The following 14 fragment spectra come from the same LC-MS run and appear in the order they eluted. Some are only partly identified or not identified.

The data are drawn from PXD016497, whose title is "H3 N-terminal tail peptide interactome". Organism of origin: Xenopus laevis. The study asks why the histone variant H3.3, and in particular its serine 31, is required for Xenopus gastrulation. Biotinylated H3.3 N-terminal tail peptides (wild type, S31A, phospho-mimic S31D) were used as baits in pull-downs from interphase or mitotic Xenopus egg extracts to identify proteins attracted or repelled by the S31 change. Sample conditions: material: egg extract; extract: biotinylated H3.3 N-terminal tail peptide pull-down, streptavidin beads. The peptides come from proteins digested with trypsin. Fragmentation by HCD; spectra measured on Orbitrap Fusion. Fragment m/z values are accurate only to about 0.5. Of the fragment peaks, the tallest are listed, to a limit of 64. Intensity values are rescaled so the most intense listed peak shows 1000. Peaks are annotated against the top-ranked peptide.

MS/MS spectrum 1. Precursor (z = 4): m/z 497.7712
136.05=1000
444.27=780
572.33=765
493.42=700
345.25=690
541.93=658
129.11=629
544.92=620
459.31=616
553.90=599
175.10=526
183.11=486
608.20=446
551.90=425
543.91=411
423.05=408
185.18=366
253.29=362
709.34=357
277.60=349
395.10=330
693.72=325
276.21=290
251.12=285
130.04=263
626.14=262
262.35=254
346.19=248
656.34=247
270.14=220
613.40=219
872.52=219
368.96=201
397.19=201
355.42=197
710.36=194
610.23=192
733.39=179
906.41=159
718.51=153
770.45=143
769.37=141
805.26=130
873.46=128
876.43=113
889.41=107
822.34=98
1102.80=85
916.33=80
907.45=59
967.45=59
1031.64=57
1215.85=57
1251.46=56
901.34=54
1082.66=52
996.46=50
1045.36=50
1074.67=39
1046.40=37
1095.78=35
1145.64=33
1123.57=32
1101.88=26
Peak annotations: y1+ 175.10 | y3+ 345.25 | y4+ 444.27 | y5+ 572.33 | y6+ 709.34 | y6++ 355.42 | y7+ 872.52 | y9+ 1082.66 | y9++ 541.93 | b2+ 270.14 | b3+ 423.05 | b6++ 397.19 | b7+ 906.41 | b13++ 822.34 | b7-NH3+ 889.41 | a3+ 395.10 | immonium Y 136.05 | y6+ isotope 710.36 | y7+ isotope 873.46
Ranking: {"LREEQLLPIYHQVAVR plus an aluminium ion in place of three protons (+23.958 Da), site not determined": "fairly confident"}
Protein match: acetyl-CoA carboxylase (LOC108715603, A0A1L8HZX3); Protein positions: 2249-2264

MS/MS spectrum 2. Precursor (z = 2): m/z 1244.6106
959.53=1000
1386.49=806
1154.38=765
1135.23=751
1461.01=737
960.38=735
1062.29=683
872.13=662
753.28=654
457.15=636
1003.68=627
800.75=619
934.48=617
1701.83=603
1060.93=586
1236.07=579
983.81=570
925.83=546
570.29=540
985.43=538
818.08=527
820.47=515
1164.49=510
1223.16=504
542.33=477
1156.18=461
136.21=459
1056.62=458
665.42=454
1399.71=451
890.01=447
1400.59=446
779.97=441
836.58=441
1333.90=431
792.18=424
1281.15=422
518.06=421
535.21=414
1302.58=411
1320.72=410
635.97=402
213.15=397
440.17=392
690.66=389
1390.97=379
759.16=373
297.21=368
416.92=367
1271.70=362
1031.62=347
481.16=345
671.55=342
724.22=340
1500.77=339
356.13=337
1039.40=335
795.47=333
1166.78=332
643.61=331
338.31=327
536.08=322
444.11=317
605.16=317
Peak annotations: y8+ 959.53 | y11+ 1302.58 | y12+ 1399.71 | y13+ 1500.77 | y15+ 1701.83 | b3+ 356.13 | b4+ 457.15 | b5+ 570.29 | y8+ isotope 960.38 | y12+ isotope 1400.59
Ranking: {"QVQTLESSNTPELTPEEQLSEK isolated at M+1": "fairly confident"}
Modifications: none; Matched intensity: 18%; Backbone bonds with an ion: 8 of 21; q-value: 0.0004; Order taken from the database: Q1-Q3, E6-S7, S8-N9, E12-T14, P15-K22

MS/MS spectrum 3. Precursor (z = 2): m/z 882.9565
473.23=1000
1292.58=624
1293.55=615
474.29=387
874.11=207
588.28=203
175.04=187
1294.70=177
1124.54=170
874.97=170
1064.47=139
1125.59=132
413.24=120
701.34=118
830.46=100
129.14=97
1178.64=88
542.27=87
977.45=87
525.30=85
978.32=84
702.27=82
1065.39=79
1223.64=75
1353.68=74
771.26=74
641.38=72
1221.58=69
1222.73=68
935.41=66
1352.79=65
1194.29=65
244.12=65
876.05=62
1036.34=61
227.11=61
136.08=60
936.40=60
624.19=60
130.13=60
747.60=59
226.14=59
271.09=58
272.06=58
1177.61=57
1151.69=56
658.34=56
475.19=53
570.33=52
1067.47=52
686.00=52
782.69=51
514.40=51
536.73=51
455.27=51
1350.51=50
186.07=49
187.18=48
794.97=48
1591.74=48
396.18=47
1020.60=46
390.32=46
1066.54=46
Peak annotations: y1+ 175.04 | y4+ 473.23 | y5+ 588.28 | y6+ 701.34 | y7+ 830.46 | y8+ 977.45 | y9+ 1124.54 | y10+ 1223.64 | y11+ 1352.79 | b2+ 129.14 | b4+ 413.24 | b5+ 542.27 | b6+ 641.38 | b8+ 935.41 | b9+ 1064.47 | b10+ 1177.61 | b11+ 1292.58 | y2-NH3+ 271.09 | y4-H2O+ 455.27 | y5-H2O+ 570.33 | b4-NH3+ 396.18 | b5-NH3+ 525.30 | b6-NH3+ 624.19 | b7-NH3+ 771.26 | precursor-H2O++ 874.11 | y4+ isotope 474.29 | b9+ isotope 1065.39 | y9+ isotope 1125.59 | b11+ isotope 1293.55
Ranking: {"AGQREVFFELN[+0.9840]GQLR": "confident"}
Modifications: deamidation on N11; Matched intensity: 69%; Backbone bonds with an ion: 10 of 14; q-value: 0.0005; Order taken from the database: A1-G2, Q3-R4, G12-L14

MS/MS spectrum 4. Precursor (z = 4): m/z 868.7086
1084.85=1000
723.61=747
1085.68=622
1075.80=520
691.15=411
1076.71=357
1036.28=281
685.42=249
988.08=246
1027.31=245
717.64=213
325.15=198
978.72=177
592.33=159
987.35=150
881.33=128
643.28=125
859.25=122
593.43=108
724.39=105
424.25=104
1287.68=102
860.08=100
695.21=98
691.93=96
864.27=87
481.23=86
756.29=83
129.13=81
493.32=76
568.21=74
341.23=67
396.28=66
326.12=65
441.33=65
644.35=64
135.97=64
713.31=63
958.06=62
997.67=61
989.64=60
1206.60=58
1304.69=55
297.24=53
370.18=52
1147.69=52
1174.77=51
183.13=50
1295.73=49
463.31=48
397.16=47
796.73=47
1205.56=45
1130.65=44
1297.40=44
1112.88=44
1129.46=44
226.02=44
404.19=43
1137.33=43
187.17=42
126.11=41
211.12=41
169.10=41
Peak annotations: y5++ 341.23 | y7++ 463.31 | y18++ 987.35 | y19++ 1036.28 | y19+++ 691.15 | y20++ 1084.85 | y20+++ 723.61 | b4+ 370.18 | b7+ 713.31 | b9+ 881.33 | b12+ 1205.56 | b13+ 1304.69 | y19-H2O++ 1027.31 | y20-H2O++ 1075.80 | b5-NH3+ 481.23 | b6-NH3+ 568.21 | b7-H2O+ 695.21 | y18-H2O++ or b10+ 978.72
Ranking: {"QSGPQSQPAPLNVPPPAAPVLGTINDEN[+0.9840]RRPPR": "leaning", "QSGPQSQPAPLNVPPPAAPVLGTINDENR[+0.9840]RPPR": "doubtful", "QSGPQSQPAPLNVPPPAAPVLGTIN[+0.9840]DENRRPPR": "doubtful"}
Localization is not certain.

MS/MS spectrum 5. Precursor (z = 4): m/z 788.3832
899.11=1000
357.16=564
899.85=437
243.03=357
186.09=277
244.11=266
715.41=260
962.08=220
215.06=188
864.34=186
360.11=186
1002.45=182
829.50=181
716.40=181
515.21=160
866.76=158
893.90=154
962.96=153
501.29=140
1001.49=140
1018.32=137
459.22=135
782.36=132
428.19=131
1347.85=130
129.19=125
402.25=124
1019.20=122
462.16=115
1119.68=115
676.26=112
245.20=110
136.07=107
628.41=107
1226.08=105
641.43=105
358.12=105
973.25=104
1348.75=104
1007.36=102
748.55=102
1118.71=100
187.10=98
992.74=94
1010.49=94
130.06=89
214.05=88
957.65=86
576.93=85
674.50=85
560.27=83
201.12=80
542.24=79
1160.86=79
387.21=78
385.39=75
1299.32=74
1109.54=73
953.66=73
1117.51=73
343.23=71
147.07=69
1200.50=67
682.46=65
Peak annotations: y1+ 147.07 | y5+ 462.16 | y7+ 676.26 | y9+ 864.34 | y10+ 1001.49 | y10++ 501.29 | y12+ 1200.50 | y17++ 829.50 | y18++ 893.90 | y19++ 962.08 | y20++ 1018.32 | y22++ 1118.71 | y24++ 1226.08 | y25++ 1299.32 | y25+++ 866.76 | y26++ 1347.85 | y26+++ 899.11 | b2+ 243.03 | b3+ 357.16 | y2-H2O+ 186.09 | y6-NH3+ 560.27 | y22-H2O++ 1109.54 | b6-H2O+ 682.46 | a2+ 215.06 | a4+ 428.19 | b3+ isotope 358.12
Ranking: {"IENVPFDVTVLHQSPAMAAQHGMVDNGSGK isolated at M+1": "leaning", "IENVPFDVTVLHQ[+0.9840]SPAMAAQHGMVDNGSGK": "doubtful"}

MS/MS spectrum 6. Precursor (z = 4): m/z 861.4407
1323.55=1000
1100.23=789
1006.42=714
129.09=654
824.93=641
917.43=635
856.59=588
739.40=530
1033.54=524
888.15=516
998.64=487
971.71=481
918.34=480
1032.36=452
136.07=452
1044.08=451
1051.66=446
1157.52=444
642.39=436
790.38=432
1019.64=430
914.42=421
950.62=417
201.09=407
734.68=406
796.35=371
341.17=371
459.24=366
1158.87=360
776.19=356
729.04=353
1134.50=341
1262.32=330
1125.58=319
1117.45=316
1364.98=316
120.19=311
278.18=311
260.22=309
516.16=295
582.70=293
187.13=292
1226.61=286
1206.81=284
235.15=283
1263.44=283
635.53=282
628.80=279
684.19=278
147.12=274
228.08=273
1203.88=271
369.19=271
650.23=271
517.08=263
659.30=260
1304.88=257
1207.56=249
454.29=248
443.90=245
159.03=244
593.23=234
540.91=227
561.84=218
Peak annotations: y1+ 147.12 | y2+ 278.18 | y5+ 650.23 | y8+ 1006.42 | y9+ 1134.50 | y17++ 1051.66 | y18++ 1100.23 | y19++ 1157.52 | y20++ 1206.81 | b3+ 369.19 | b6+ 642.39 | b8+ 917.43 | b8++ 459.24 | b9++ 516.16 | b14++ 796.35 | b11-NH3+ 1226.61 | a2+ 228.08 | a3+ 341.17 | a1+ or y1-H2O+ 129.09 | b13++ or y12++ 739.40 | immonium F 120.19 | immonium W 159.03 | b8+ isotope 918.34
Ranking: {"RVLSGEFQIVNPHLMKDLTEQGLWNEEMK isolated at M+1": "fairly confident"}
Modifications: none; Matched intensity: 38%; Backbone bonds with an ion: 13 of 28; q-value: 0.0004; Order taken from the database: R1-L3, S4-E6, F7-Q8, H13-L14, M15-E20, G22-W24, N25-E27

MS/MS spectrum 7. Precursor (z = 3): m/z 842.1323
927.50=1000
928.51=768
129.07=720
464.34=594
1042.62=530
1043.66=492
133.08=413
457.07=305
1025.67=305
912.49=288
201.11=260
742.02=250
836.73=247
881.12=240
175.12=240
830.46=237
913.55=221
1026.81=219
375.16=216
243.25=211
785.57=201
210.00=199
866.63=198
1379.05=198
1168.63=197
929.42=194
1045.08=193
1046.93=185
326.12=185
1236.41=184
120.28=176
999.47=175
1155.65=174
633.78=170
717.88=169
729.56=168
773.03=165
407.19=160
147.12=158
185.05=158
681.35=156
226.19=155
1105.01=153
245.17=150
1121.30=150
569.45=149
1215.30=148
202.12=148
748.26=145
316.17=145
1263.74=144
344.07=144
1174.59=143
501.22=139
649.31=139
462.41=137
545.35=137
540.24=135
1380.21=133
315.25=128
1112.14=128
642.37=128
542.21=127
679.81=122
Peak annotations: y1+ 175.12 | y3+ 375.16 | y5+ 545.35 | y7+ 729.56 | y8+ 830.46 | y9+ 927.50 | y9++ 464.34 | y10+ 1042.62 | y11+ 1155.65 | b7++ 407.19 | b8+ 912.49 | b4+ or b8++ 457.07 | b20++ or b9+ 1025.67
Ranking: {"KEAQLNEVLAASNLDPTALAVVTR isolated at M+1": "confident"}
Modifications: none; Matched intensity: 30%; Backbone bonds with an ion: 10 of 23; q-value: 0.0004; Order taken from the database: K1-E7, L9-N13, A18-L19, A20-V21, V22-T23

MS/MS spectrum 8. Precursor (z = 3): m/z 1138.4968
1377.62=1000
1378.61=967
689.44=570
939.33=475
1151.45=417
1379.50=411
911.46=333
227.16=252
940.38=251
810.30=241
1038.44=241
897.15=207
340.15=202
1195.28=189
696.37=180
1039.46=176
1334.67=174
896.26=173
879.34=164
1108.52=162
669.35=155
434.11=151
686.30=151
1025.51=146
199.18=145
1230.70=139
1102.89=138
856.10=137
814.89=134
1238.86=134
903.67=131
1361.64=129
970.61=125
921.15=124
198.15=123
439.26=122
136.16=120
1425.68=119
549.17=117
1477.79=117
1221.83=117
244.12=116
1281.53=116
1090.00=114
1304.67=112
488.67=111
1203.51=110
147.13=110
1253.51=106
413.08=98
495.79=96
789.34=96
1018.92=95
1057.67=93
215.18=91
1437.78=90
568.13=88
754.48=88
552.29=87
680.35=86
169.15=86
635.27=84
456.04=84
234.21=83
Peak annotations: y1+ 147.13 | y2+ 234.21 | y4+ 434.11 | y5+ 549.17 | y6+ 696.37 | y7+ 810.30 | y8+ 939.33 | y9+ 1038.44 | y10+ 1151.45 | y12+ 1377.62 | y12++ 689.44 | b7+ 686.30 | y19-H2O++ 1102.89 | b4-NH3+ 413.08 | b7-NH3+ 669.35 | b17-H3PO4++ 856.10 | b24-H3PO4++ 1253.51 | b19++ or b20-H3PO4++ 1018.92 | y8+ isotope 940.38 | y9+ isotope 1039.46 | y12+ isotope 1378.61
Ranking: {"QSVDGKAPLAS[+79.9663]GEEEDDEVPELVENFDEASK": "fairly confident"}
Modifications: phosphorylation on S11; Matched intensity: 50%; Backbone bonds with an ion: 11 of 30; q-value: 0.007; Order taken from the database: Q1-A7, P8-V19, P20-E21, E28-A29

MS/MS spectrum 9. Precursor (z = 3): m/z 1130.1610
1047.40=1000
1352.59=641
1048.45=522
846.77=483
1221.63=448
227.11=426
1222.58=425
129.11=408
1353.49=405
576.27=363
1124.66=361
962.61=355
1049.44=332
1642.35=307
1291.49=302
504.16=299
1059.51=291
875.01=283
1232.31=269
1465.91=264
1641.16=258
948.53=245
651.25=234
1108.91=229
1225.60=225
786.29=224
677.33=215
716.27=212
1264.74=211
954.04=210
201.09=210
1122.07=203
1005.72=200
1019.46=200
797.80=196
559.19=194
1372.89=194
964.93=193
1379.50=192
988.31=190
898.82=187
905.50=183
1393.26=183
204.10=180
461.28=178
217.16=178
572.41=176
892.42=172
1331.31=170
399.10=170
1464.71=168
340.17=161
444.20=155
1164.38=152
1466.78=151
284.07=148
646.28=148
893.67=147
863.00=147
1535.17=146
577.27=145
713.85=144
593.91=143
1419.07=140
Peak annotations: y3+ 461.28 | y4+ 576.27 | y7+ 905.50 | y12+ 1352.59 | y14++ 797.80 | y15++ 846.77 | y16++ 875.01 | b4+ 504.16 | b6+ 716.27 | b9+ 1047.40 | b11+ 1291.49 | b11++ 646.28 | b27++ 1464.71 | y1-H2O+ 129.11 | y3-NH3+ 444.20 | b17++ or y8+ 962.61 | y27+++ or y18++ 1005.72 | y4+ isotope 577.27 | b9+ isotope 1048.45 | y12+ isotope 1353.49
Ranking: {"MRSEPDESDPFSFDGPEIM[+15.9949]GCT[-18.0106]GCLIDWKK": "leaning", "MRSEPDESDPFSFDGPE[-18.0106]IM[+15.9949]GCTGCLIDWKK": "doubtful"}
Localization is not certain.

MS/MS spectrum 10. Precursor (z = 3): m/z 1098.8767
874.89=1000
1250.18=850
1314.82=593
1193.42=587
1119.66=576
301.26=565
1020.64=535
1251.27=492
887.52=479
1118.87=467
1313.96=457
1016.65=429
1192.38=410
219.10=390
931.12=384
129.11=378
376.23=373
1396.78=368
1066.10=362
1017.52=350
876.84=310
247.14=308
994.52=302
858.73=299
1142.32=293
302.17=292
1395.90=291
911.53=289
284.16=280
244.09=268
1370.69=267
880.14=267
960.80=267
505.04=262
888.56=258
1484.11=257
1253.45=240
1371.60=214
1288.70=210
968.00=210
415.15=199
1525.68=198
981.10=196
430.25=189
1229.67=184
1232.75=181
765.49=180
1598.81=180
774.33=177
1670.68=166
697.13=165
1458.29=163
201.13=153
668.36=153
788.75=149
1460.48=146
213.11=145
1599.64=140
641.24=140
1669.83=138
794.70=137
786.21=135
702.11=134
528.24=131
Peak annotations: y2+ 244.09 | y3+ 301.26 | y4+ 430.25 | y11+ 1288.70 | y16++ 887.52 | y17+++ 641.24 | y20++ 1118.87 | y21++ 1192.38 | y22++ 1250.18 | y23++ 1313.96 | y23+++ 876.84 | y24++ 1395.90 | y24+++ 931.12 | y25++ 1460.48 | y27+++ 1066.10 | b2+ 247.14 | b3+ 376.23 | b4+ 505.04 | b5+ 668.36 | b7+ 911.53 | y1-H2O+ 129.11 | y3-NH3+ 284.16 | b10-NH3+ 1229.67 | a2+ 219.10
Ranking: {"VFEEYKDFSTQFGPVECLN[+0.9840]TRLFLEGPK": "leaning"}

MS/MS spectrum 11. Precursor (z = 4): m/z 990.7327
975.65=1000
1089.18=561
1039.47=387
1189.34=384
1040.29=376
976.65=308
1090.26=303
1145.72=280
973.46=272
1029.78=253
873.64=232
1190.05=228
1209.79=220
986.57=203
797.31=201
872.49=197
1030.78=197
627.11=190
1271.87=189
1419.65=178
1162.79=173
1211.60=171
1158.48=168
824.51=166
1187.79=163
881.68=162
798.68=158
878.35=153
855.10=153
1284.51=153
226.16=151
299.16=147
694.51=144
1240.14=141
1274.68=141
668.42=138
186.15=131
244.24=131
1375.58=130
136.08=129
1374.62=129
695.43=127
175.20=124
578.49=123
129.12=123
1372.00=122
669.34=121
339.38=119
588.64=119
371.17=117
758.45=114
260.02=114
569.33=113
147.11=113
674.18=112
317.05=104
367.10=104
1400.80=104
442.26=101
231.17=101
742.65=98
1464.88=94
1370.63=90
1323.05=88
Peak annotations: y1+ 175.20 | y15++ 824.51 | y18++ 975.65 | y19++ 1039.47 | y20++ 1089.18 | y25++ 1374.62 | y28+++ 1029.78 | b2+ 186.15 | b8+ 872.49 | y12-H2O+ 1370.63 | b3-H2O+ or y3-H2O+ 299.16 | b3+ or y3+ 317.05 | y10+ or y21++ 1145.72 | y11+ or y23++ 1274.68
Ranking: {"NAMQSIQVPQLSLEEIVQGMNSGDNENELRSTQAAR isolated at M+2": "fairly confident"}
Modifications: none; Matched intensity: 31%; Backbone bonds with an ion: 8 of 35; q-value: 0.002; Order taken from the database: N1-A2, M3-V8, P9-L11, S12-I16, G19-N21, S22-A35

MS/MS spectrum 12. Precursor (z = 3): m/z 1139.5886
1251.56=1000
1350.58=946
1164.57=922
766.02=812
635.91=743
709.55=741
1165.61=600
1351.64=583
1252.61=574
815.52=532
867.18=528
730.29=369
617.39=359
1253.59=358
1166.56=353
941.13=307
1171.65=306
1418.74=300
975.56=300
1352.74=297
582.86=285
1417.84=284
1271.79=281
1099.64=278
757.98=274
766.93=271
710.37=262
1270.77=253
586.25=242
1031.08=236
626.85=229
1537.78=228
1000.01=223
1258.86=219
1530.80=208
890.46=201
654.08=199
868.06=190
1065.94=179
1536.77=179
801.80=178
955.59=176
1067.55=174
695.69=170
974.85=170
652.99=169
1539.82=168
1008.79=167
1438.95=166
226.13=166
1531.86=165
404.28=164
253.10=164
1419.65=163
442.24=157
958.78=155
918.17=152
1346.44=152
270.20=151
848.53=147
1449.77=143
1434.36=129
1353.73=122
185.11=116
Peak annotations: y3+ 404.28 | y5+ 617.39 | y9+ 1067.55 | y10+ 1164.57 | y10++ 582.86 | y11+ 1251.56 | y12+ 1350.58 | y13+ 1449.77 | y14+ 1536.77 | y18++ 1000.01 | b2+ 270.20 | b6+ 730.29 | b8+ 955.59 | b10+ 1171.65 | b10++ 586.25 | b11+ 1270.77 | b11++ 635.91 | b12+ 1417.84 | b12++ 709.55 | b13+ 1530.80 | b13++ 766.02 | b14++ 815.52 | b15++ 867.18 | b2-NH3+ 253.10 | y10+ isotope 1165.61 | y11+ isotope 1252.61 | y12+ isotope 1351.64 | b12+ isotope 1418.74 | b13+ isotope 1531.86
Ranking: {"LRPLSYPQTDVFLVCFSVVSPSSFENVKEK isolated at M+1": "fairly confident"}
Modifications: none; Matched intensity: 62%; Backbone bonds with an ion: 17 of 29; Order taken from the database: L1-R2, P3-Y6, P7-Q8, T9-D10, S22-E25, N26-V27, K28-K30

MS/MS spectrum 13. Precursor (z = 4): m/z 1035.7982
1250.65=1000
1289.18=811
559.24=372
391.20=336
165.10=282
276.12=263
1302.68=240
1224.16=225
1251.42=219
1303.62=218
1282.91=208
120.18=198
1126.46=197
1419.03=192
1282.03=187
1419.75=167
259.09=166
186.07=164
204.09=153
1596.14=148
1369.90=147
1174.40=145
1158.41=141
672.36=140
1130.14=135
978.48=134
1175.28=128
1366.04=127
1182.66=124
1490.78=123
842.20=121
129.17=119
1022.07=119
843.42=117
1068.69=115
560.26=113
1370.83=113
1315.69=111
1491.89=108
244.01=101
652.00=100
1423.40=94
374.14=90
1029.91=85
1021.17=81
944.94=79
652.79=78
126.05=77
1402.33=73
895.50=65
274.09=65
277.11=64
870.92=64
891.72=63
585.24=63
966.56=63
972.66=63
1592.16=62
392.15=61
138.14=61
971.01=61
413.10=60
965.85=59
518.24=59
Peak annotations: y5+ 559.24 | y6+ 672.36 | y12+ 1302.68 | y12++ 652.00 | y24++ 1315.69 | y25++ 1366.04 | y27++ 1490.78 | b2+ 276.12 | b3+ 391.20 | b26++ 1419.03 | b27+++ 978.48 | y1-H2O+ 129.17 | b2-NH3+ 259.09 | b3-NH3+ 374.14 | b5-H2O+ 585.24 | y21++ or b11+ 1158.41 | b3+ isotope 392.15 | y5+ isotope 560.26 | y12+ isotope 1303.62
Ranking: {"FQDPDSAVVAQHLTNTVFVDRALIVVPYAEGIIPDEAK isolated at M+2": "leaning", "FQDPDSAVVAQHLTN[+0.9840]TVFVDRALIVVPYAEGIIPDEAK isolated at M+1": "doubtful"}
Either deamidation, or the instrument picked a heavier isotope.

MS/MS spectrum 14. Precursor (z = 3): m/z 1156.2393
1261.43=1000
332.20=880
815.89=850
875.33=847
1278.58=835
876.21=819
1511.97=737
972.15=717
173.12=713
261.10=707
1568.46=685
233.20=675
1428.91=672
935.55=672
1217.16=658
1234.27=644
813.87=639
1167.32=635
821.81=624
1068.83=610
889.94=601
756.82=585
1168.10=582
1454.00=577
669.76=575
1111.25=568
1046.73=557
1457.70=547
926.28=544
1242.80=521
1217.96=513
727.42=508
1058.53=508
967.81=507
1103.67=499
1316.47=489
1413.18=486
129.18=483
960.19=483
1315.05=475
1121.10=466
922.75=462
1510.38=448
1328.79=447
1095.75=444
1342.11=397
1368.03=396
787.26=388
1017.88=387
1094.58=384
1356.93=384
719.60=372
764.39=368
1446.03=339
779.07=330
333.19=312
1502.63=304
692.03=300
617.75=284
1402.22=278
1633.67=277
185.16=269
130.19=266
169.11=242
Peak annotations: y14++ 875.33 | y15++ 926.28 | y15+++ 617.75 | y17++ 1046.73 | y19+++ 779.07 | y20++ 1217.16 | y24++ 1454.00 | b2+ 261.10 | b3+ 332.20 | b11+ 1261.43 | b25++ 1502.63 | a2+ 233.20
Ranking: {"FLALDEEQSVELLQTYLQYDYRGTQESVK isolated at M+1": "tentative", "FLALDEEQSVELLQTYLQYDYRGTQ[+0.9840]ESVK": "doubtful", "FLALDEEQSVELLQTYLQ[+0.9840]YDYRGTQESVK": "doubtful"}